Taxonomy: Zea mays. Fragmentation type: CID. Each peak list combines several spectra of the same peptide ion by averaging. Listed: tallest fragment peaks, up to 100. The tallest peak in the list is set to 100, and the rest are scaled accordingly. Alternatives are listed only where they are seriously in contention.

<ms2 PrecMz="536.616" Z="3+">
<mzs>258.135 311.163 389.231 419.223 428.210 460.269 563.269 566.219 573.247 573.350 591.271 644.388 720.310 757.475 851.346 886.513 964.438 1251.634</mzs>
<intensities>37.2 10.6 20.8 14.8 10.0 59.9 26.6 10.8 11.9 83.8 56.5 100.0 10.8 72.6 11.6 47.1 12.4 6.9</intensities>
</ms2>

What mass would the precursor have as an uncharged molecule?
1606.826 Da, from (m/z − 1.00728) × 3.

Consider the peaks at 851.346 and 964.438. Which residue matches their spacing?
Subtraction gives 113.092, which matches the residue mass of leucine or isoleucine (L/I) (113.084).

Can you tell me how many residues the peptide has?
It contains 15 residues.

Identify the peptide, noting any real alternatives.
GDALYAMELALALEK
Certainty: 99%

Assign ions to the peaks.
258.135: y(2)-18, 389.231: y(3), 419.223: internal ALYA, 460.269: y(4), 563.269: a(6), 573.247: b(6)-18, 573.350: y(5), 591.271: b(6), 644.388: y(6), 757.475: y(7), 851.346: b(8), 886.513: y(8), 964.438: b(9), 1251.634: y(11)

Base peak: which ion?
The peak at m/z 644.388 is the ion y(6), which here means the last 6 residues (ALALEK), charge 1+.